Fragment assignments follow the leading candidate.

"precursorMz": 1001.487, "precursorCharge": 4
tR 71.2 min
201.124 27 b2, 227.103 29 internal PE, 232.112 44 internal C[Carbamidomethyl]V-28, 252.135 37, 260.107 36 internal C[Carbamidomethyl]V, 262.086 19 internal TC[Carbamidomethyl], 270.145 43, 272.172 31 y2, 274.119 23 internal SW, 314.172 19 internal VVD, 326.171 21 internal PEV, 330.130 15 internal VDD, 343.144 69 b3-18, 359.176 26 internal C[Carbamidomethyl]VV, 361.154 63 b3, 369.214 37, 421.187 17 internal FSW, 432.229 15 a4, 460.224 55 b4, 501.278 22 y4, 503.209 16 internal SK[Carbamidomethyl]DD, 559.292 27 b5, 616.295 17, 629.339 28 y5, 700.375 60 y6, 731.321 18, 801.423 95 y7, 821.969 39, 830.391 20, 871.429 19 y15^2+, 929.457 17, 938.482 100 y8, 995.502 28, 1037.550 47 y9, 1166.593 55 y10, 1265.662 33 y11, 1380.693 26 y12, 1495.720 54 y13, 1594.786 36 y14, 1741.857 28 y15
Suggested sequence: VTC[Carbamidomethyl]VVVDISK[Carbamidomethyl]DDPEVQFSWFVDDVEVHTAQTQPR
Posterior probability: 35%
Lower-ranked matches: VTC[Carbamidomethyl]VVVD[Carbamidomethyl]ISKDDPEVQFSWFVDDVEVHTAQTQPR (10%); VTC[Carbamidomethyl]VVVDISKD[Carbamidomethyl]DPEVQFSWFVDDVEVHTAQTQPR (10%); VTC[Carbamidomethyl]VVVDISKDD[Carbamidomethyl]PEVQFSWFVDDVEVHTAQTQPR (10%)
Same sequence; the site is what is uncertain.
Observed mass: 4001.919 Da

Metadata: Protease: trypsin. Instrument = Q Exactive; fragmentation = HCD.